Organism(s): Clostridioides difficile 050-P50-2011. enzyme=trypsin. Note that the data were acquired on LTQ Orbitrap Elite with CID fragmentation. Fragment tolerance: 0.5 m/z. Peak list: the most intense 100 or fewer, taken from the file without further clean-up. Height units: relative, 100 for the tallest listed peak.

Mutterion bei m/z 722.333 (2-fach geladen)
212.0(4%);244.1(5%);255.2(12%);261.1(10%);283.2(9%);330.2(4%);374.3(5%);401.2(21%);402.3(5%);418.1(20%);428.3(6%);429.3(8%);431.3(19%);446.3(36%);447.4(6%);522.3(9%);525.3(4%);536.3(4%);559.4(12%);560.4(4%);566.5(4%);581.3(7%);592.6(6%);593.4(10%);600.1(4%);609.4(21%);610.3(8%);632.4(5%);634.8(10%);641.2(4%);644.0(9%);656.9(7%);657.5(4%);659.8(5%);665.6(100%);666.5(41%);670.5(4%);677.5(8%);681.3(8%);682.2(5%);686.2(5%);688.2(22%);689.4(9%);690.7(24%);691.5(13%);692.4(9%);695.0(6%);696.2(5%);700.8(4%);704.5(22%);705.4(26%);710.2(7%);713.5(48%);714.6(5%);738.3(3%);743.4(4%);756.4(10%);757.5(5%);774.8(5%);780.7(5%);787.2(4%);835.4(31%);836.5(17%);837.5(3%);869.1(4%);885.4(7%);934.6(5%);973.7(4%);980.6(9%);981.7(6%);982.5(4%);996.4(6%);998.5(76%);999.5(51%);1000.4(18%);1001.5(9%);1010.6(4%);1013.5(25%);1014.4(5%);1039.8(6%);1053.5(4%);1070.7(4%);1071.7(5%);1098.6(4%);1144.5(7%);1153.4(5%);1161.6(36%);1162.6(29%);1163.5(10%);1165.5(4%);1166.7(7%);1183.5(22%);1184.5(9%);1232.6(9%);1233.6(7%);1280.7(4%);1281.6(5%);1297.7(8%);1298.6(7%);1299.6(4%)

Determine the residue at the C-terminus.
K, that is, lysine.

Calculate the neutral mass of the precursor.
Evaluating 2 × (m/z − 1.00728) gives 1442.651 Da.

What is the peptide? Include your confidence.
GGPAYYM[Oxidation]EQGLNK
Confidence: near certain, 99%
Other contenders: none

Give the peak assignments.
a4 255.2
y2 261.1
b4 283.2
y3 374.3
y7++ or a5 418.1
b5-H2O 428.3
y4 431.3
b5 446.3
b5 M+1 447.4
y5 559.4
y5 M+1 560.4
b6 609.4
b6 M+1 610.3
y11++ 665.6
y6-H2O 670.5
precursor-H2O++ 713.5
b7-H2O 738.3
b7 756.4
b7 M+1 757.5
y7 835.4
y7 M+1 836.5
b8 885.4
y8-H2O 980.6
y8-H2O M+1 981.7
b9-NH3 996.4
y8 998.5
y8 M+1 999.5
b9 1013.5
b9 M+1 1014.4
b10-NH3 1053.5
y9-NH3 1144.5
y9 1161.6
y9 M+1 1162.6
b11-H2O 1165.5
b11 1183.5
b11 M+1 1184.5
y10 1232.6
y10 M+1 1233.6
b12 1297.7
b12 M+1 1298.6

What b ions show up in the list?
b4, b5, b6, b7, b8, b9, b11 and b12.

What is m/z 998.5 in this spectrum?
mz=998.5; ion=y8; description=the last 8 residues (YMEQGLNK), charge 1+

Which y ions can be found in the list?
y2, y3, y4, y5, y7, y8, y9, y10 and y11.

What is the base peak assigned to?
For m/z 665.6, the assignment is y11++: the last 11 residues (PAYYMEQGLNK), charge 2+.